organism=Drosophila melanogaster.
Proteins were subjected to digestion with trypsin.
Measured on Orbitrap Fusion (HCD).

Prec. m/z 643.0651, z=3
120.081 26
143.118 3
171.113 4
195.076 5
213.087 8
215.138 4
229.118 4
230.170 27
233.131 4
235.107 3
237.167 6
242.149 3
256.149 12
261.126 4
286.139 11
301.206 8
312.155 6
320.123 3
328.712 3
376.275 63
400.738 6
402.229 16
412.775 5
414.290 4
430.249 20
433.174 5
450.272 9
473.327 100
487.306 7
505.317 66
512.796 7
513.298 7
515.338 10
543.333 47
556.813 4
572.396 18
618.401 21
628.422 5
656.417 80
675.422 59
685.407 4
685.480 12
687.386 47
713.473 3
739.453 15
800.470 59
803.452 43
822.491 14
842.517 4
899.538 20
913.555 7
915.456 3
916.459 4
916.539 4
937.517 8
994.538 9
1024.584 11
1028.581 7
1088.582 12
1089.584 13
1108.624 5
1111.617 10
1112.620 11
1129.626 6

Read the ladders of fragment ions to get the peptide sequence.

Neutral precursor mass: 1926.173 Da, from m/z 643.0651 at charge 3+.

y series (read from the C-terminus; start 19.018, water plus a proton):
y1 376.275: +357.257 = K(+229.16)
y2 473.327: +97.052 = P
y3 572.396: +99.069 = V
y4 685.480: +113.084 = L/I
From the final y ion to the whole peptide (MH+): 1241.70 = an open gap

Stepping through the b ions from the N-terminus, beginning from a proton (1.007):
b1 301.206: +300.199 = A with the terminal +229.16
b2 414.290: +113.084 = L/I
b3 515.338: +101.048 = T
b5 687.386: +172.048 = a gap that could be D + G
b6 800.470: +113.084 = L/I
b7 899.538: +99.068 = V
b8 1028.581: +129.043 = E
b9 1129.626: +101.045 = T

Between the cleavages of b 1129.626 and y 685.480, by the precursor mass: 113.08 = L/I

Partial sequence: (+229.16)-ALT(172.048 Da)LVETLLVPK(+229.16). I and L are not distinguished.

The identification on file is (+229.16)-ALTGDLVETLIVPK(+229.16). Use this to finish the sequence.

The gap of 172.048 is GD, calculated 172.048.
Total: 1926.181 Da calculated, 1926.173 Da from the precursor.

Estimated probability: 99%
Assigned peaks:
230.17: whole tag
237.17: y_2²⁺
286.14: int(GDL)
301.21: b_1
376.28: y_1
414.29: b_2
473.33: y_2
515.34: b_3
572.40: y_3
685.48: y_4
687.39: b_5
800.47: b_6
899.54: b_7
1028.58: b_8
1111.62: b_9-H2O
1112.62: b_9-H2O iso1
1129.63: b_9